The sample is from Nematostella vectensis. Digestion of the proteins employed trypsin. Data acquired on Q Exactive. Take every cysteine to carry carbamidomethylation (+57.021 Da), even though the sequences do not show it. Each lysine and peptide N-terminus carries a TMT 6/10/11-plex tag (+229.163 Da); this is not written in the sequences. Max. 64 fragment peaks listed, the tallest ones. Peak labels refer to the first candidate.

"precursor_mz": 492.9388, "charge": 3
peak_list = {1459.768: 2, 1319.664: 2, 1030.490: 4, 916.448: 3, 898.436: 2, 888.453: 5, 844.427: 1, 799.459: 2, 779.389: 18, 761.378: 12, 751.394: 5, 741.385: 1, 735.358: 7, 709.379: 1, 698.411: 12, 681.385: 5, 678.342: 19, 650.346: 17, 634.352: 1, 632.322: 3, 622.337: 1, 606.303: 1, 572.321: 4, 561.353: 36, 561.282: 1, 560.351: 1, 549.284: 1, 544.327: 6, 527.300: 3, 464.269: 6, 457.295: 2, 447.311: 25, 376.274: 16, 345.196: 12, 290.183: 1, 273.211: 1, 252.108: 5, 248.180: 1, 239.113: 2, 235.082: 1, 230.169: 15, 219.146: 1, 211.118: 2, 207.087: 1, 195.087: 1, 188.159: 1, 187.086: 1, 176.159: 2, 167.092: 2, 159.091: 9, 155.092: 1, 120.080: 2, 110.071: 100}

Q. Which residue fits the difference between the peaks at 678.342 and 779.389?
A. gap=101.047; residue=threonine (T); residue mass=101.048

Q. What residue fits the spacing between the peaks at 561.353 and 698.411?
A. The match is histidine (H): gap 137.058, residue mass 137.059.

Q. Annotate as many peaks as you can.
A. 376.274 is y1, 447.311 is y2, 561.353 is y3, 698.411 is y4, 799.459 is y5, 345.196 is b1, 678.342 is b3, 779.389 is b4, 916.448 is b5, 1030.490 is b6, 544.327 is y3-17, 681.385 is y4-17, 761.378 is b4-18, 898.436 is b5-18, 464.269 is a2, 650.346 is a3, 751.394 is a4, 888.453 is a5, 211.118 is internal-TH-28, 239.113 is internal-TH, 252.108 is internal-HN, 110.071 is immonium H, 120.080 is immonium F, 159.091 is immonium W, 230.169 is cleaved tag

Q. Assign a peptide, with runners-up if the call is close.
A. DFWTHNAK
P(correct): 0.99